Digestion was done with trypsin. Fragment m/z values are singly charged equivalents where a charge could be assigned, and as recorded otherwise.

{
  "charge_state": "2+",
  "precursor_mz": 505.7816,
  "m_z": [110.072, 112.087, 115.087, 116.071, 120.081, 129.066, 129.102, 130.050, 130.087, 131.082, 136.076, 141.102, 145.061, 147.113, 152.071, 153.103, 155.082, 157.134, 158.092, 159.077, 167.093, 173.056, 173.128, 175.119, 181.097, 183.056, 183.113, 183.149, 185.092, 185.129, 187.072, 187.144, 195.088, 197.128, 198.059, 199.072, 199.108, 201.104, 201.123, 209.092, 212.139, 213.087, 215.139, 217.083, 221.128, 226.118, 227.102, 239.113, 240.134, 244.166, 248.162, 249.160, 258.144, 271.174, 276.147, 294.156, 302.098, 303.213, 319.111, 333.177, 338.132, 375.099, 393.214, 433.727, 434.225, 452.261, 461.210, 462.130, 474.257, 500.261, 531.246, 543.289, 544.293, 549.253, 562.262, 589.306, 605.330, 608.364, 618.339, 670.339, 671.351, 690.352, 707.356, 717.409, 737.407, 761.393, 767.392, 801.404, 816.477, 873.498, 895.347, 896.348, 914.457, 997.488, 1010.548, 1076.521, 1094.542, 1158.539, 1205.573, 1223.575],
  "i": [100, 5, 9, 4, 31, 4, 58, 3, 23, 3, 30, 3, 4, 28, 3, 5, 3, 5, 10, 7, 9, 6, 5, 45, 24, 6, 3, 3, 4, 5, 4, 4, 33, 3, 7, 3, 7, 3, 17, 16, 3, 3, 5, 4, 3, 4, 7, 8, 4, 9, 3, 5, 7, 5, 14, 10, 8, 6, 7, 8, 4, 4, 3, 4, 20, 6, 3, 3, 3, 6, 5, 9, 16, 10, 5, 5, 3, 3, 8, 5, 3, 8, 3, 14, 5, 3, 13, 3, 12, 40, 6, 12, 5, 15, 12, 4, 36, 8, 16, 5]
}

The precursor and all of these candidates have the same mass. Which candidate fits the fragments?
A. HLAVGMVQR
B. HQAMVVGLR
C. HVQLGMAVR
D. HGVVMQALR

Option D: HGVVMQALR. Totals of matched b and y ions: 2 for A, 2 for B, 2 for C and 7 for D.

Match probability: 99%
Fragment ions:
mz,ion
110.072,H immonium
112.087,R-NH3 immonium
158.092,y1-NH3
167.093,a2
175.119,y1
195.088,b2
271.174,y2-NH3
276.147,b3-H2O
294.156,b3
618.339,y5
717.409,y6
816.477,y7
873.498,y8